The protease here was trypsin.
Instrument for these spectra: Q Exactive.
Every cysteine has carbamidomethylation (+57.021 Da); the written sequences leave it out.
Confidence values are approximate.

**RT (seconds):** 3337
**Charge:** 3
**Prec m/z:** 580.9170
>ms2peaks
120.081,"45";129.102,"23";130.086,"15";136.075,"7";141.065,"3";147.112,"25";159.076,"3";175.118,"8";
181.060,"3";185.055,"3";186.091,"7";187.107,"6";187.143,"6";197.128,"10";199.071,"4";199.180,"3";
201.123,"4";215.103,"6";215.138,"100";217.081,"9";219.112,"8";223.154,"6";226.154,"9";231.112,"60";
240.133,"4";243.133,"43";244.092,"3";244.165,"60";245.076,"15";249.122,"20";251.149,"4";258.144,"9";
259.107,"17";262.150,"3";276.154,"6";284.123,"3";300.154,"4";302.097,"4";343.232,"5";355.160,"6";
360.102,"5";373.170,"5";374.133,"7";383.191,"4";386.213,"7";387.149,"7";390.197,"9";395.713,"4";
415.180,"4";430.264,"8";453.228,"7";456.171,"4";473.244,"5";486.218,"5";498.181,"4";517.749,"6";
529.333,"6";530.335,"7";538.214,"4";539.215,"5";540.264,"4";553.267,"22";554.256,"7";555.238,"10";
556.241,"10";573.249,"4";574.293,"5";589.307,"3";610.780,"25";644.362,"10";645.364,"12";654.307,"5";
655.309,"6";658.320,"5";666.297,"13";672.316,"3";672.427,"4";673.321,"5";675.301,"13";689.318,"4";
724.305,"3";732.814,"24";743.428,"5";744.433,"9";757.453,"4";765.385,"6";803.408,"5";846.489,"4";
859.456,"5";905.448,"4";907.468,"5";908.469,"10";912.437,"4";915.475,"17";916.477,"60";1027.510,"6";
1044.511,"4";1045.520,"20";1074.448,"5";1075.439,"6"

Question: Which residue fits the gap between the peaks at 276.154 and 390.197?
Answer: Delta = 114.043; match: asparagine (N) (residue mass 114.043).

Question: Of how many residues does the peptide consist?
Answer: The peptide has 14 residues.

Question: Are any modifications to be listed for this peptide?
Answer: The answer is no.

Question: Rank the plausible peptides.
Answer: EFDEDAEDRMINEK - 0.99

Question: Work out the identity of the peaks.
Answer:
immonium F	120.081
y1-18	129.102
y1-17	130.086
y1	147.112
a2	249.122
y2-18	258.144
b2-18	259.107
y2	276.154
int(DED)	360.102
y3-17	373.170
b3-18	374.133
y3	390.197
y6^2+	395.713
y7^2+	453.228
y8^2+	517.749
y9^2+	553.267
y10^2+	610.780
y11-18^2+	666.297
y11^2+	675.301
y12^2+	732.814
y7	905.448

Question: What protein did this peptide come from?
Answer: Septin 9a (SEPTIN9, A0A671XAH9), residues 537 to 550.